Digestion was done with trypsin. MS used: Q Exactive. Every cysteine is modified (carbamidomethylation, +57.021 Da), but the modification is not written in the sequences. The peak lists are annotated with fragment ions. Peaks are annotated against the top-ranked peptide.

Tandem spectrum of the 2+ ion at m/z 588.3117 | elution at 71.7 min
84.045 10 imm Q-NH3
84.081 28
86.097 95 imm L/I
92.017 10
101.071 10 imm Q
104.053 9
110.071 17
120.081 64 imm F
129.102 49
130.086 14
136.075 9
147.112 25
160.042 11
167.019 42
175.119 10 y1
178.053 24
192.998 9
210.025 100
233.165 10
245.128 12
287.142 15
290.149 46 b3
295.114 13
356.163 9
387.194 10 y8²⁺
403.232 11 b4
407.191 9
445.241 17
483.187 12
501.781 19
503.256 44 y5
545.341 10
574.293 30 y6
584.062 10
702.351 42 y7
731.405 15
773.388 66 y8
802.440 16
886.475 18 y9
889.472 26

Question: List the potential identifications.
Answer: {"AAFLAQAPSGSR": "99%"}

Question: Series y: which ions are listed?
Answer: y1, y5, y6, y7, y8 and y9.